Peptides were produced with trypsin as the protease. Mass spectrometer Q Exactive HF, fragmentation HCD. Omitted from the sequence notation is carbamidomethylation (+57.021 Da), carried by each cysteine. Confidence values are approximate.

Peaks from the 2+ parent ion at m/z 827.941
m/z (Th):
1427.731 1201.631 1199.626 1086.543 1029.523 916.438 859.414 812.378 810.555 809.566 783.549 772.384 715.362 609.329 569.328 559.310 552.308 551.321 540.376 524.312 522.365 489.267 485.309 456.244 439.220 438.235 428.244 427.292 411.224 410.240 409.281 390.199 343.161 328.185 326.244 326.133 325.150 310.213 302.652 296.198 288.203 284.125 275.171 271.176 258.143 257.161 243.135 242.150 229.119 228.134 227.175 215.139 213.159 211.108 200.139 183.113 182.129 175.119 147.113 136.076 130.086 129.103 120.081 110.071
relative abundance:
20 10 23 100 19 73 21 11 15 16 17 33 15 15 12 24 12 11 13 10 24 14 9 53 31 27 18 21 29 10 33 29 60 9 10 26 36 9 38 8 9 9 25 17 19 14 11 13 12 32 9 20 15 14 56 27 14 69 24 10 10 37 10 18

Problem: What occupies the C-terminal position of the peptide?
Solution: K, lysine.

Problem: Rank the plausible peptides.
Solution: QVDLIGLGSGPEVDQK 99%

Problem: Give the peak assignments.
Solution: 129.103 y1-H2O | 130.086 y1-NH3 | 147.113 y1 | 200.139 a2 | 211.108 b2-NH3 | 227.175 internal-LI | 228.134 b2 | 229.119 internal-DL | 257.161 y2-H2O | 258.143 y2-NH3 | 275.171 y2 | 284.125 internal-GPE | 325.150 b3-H2O | 326.133 b3-NH3 | 328.185 internal-VDL | 343.161 b3 | 390.199 y3 | 438.235 b4-H2O | 439.220 b4-NH3 | 456.244 b4 | 489.267 y4 | 551.321 b5-H2O | 552.308 b5-NH3 | 569.328 b5 | 609.329 b6-NH3 | 715.362 y6 | 772.384 y7 | 859.414 y8 | 916.438 y9 | 1029.523 y10 | 1086.543 y11 | 1199.626 y12 | 1427.731 y14

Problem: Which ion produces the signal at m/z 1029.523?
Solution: mz=1029.523; ion=y10; description=the last 10 residues (LGSGPEVDQK), charge 1+

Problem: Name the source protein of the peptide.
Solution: Cytosol aminopeptidase domain-containing protein (LOC112272028, I1IDF4), residues 251 to 266.

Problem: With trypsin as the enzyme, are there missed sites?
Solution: Missed cleavages: none.

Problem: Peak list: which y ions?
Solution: y1, y2, y3, y4, y6, y7, y8, y9, y10, y11, y12 and y14.